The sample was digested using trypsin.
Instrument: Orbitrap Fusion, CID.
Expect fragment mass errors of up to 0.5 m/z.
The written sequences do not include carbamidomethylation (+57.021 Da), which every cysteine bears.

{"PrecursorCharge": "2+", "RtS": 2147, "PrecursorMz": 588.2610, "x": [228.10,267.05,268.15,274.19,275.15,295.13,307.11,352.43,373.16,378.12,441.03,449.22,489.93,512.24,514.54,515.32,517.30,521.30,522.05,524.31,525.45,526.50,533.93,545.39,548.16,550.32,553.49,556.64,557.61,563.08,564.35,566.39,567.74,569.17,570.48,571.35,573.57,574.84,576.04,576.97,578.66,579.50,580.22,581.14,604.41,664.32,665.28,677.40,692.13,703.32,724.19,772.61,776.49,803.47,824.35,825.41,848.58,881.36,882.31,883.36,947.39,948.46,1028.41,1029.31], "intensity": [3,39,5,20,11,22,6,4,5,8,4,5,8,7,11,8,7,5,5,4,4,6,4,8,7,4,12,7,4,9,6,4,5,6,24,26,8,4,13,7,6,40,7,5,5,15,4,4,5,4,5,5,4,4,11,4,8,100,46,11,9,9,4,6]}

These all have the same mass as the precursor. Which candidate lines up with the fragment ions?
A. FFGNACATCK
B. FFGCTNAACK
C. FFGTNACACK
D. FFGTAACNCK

Candidate B, FFGCTNAACK.

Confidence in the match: 0.99
Peak annotations:
267.05: a2+
295.13: b2+
307.11: y2+
378.12: y3+
449.22: y4+
512.24: b4+
579.50: precursor-H2O++
664.32: y6+
665.28: y6+ 13C
824.35: y7+
825.41: y7+ 13C
881.36: y8+
882.31: y8+ 13C
1028.41: y9+
1029.31: b9+